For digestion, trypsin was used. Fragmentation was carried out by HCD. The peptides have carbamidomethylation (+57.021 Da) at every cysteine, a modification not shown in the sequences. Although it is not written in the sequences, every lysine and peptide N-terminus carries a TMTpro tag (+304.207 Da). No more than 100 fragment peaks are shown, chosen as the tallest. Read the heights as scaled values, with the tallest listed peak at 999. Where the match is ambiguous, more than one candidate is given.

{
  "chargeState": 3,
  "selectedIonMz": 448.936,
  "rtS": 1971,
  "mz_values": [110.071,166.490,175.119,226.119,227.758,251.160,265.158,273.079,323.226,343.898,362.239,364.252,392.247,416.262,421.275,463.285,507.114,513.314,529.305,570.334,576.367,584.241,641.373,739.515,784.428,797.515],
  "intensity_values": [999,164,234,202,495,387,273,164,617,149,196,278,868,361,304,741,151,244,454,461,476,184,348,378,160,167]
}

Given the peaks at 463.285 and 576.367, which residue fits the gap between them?
gap=113.082; residue=leucine or isoleucine (L/I); residue mass=113.084

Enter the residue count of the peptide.
Its length is 11 residues.

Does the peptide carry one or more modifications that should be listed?
The answer is no.

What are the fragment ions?
y1: 175.12
y4: 416.26
y5: 513.31
y6: 570.33
y7: 641.37
b1: 362.24
b2: 463.29
b3: 576.37
internal-AGP: 226.12

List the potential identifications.
GTLQAGPALGR [99%]

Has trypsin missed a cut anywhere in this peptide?
Count: 0.

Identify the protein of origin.
ATP-dependent DNA helicase Q4 (RECQL4, O94761), residues 115 to 125.

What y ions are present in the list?
y1, y4, y5, y6 and y7.